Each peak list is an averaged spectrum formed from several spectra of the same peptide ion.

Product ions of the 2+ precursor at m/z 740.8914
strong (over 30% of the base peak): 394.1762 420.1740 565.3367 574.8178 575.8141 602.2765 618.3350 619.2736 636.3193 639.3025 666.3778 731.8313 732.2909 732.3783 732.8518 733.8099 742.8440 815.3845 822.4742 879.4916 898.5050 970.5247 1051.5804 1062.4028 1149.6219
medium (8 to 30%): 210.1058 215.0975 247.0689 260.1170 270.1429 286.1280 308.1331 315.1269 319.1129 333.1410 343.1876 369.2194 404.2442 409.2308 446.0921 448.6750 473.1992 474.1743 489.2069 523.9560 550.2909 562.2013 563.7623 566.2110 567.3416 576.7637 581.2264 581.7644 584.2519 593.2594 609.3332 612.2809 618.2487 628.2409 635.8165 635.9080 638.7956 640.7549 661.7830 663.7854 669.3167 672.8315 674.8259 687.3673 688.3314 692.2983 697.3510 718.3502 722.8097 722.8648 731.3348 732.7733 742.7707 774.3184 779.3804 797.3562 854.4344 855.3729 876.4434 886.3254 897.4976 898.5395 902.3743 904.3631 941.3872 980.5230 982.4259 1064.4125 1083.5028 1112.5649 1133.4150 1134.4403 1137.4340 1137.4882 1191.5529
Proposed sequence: ASSSPATGGVTPVPPR
Reliability: 99%
PTMs: none; Theoretical neutral mass: 1479.7682 Da; Matched intensity: 25%; Bonds covered: 9 of 15; Residues the ladder does not order: A1-S3, G9-V10, P12-V13, P14-R16
Assigned peaks:
- 270.1429: int(PAT)
- 315.1269: b4-H2O+
- 333.1410: b4+
- 369.2194: y3+
- 565.3367: y5+
- 574.8178: y12++
- 584.2519: b7-H2O+
- 602.2765: b7+
- 609.3332: y13-H2O++
- 618.3350: y13++
- 666.3778: y6+
- 732.3783: precursor-NH3++
- 797.3562: b10-H2O+
- 815.3845: b10+
- 822.4742: y8+
- 879.4916: y9+
- 980.5230: y10+
- 1051.5804: y11+
- 1112.5649: b13+
- 1191.5529: b14-H2O+

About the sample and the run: Sample organism: Zea mays. The data were collected using CID fragmentation.